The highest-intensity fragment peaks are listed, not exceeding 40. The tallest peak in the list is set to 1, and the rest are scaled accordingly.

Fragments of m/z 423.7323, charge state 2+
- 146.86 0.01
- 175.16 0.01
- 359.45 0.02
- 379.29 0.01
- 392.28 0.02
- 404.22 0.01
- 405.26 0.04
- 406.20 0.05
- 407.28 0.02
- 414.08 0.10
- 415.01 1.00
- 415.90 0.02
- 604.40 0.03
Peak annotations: y3 at 404.22, precursor-H2O^2 at 415.01, y5 at 604.40
Candidate: ELAEKEK
Estimated confidence: low
Alternative assignments: EIAEKEK, low
Measured neutral mass: 845.450 Da

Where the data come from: This one is from Mus musculus. Serum-free BMDM media (24 h) concentrated with Amicon filters, 10% SDS-PAGE, lane cut into 16 slices, in-gel trypsin digestion; nLC-ESI-MS/MS on LTQ-Orbitrap XL with Easy nLC, C18 Reprosil column, water-acetonitrile gradient. Conditions of this sample: run type: fraction series; material: bone marrow-derived macrophage conditioned medium; medium: serum-free medium; time: 24 hours culture; extract: SDS-PAGE gel slices, in-gel trypsin digest. Protein digestion was performed with trypsin. Fragment m/z values are accurate only to about 0.5.